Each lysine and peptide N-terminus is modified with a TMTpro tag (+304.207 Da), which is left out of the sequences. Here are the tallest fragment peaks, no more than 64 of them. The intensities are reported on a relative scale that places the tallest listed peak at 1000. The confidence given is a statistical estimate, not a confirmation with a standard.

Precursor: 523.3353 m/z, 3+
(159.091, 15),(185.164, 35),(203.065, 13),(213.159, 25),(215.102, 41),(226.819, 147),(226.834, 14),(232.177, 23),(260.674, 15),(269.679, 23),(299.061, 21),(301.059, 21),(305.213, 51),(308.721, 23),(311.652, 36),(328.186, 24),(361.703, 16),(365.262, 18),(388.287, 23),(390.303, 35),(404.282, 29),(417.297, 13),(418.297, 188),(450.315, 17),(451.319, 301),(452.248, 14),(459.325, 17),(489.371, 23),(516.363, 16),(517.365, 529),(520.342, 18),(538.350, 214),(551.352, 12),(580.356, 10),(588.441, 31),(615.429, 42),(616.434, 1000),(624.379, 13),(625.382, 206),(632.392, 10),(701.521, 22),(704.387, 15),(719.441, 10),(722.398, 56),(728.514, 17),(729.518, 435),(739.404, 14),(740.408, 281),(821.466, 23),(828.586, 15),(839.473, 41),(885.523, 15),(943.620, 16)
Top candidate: LVVLVDSSK, probability 0.99
Elemental formula: C59[13C]14H128N12[15N]4O20
Precursor error: -0.1 ppm
Matched intensity: 86%
Bonds covered: 8 of 8
Observed mass: 1566.984 Da
Matched peaks: {"int. VL-CO": 185.164, "int. DS": 203.065, "int. VL": 213.159, "int. VD": 215.102, "y2-H2O^2+": 260.674, "y2^2+": 269.679, "whole tag": 305.213, "int. LVD": 328.186, "y4-H2O^2+": 361.703, "a1": 390.303, "b1": 418.297, "y1": 451.319, "a2": 489.371, "b2": 517.365, "y2-H2O": 520.342, "y2": 538.350, "a3": 588.441, "b3": 616.434, "y3": 625.382, "a4": 701.521, "y4-H2O": 722.398, "b4": 729.518, "y4": 740.408, "y5-H2O": 821.466, "b5": 828.586, "y5": 839.473, "b6": 943.620}

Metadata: Proteolysis: trypsin. Acquisition was done on Orbitrap Fusion Lumos.